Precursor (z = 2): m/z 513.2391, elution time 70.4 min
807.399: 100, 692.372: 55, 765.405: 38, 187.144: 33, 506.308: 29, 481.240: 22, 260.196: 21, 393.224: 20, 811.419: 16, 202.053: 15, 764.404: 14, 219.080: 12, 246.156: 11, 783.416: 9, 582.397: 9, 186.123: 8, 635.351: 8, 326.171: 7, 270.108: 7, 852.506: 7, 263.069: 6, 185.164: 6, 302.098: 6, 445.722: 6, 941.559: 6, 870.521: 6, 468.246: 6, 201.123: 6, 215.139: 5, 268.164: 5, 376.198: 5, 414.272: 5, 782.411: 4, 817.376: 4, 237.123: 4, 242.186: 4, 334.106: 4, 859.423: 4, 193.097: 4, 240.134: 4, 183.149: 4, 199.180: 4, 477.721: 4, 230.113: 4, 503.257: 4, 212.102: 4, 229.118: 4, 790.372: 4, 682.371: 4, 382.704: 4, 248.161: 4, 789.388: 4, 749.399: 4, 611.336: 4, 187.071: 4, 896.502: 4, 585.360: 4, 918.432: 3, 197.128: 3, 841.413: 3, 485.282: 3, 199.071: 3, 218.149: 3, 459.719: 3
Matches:
#1 AM[+15.9949]DGELFAR - 99%
Theoretical neutral mass: 1024.4648 Da | Error: -1.1 ppm | Bonds covered: 7 of 8 | From protein: Methionyl-tRNA formyltransferase (fmt, Q8KCG8) | Organism: Chlorobaculum tepidum | Stretches of unproven order: A8-R9
Assigned peaks:
187.071	internal GE
219.080	b2
246.156	y2
263.069	internal M[+15.9949]D
270.108	b3-CH4SO
302.098	internal DGE
334.106	b3
376.198	y3-NH3
393.224	y3
445.722	y8-CH4SO^2+
477.721	y8^2+
481.240	precursor-CH4SO^2+
506.308	y4
635.351	y5
692.372	y6
789.388	y7-H2O
790.372	y7-NH3
807.399	y7

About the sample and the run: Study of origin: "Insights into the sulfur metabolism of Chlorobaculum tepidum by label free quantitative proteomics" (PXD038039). The sample originates from Chlorobaculum tepidum TLS. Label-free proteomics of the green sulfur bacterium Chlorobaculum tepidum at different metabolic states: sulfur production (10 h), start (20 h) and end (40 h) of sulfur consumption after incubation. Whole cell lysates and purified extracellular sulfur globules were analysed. Recorded for this sample: material: whole cell lysate; time: 40 hours post incubation. The enzyme used for digestion was trypsin. For these spectra the fragmentation method was HCD.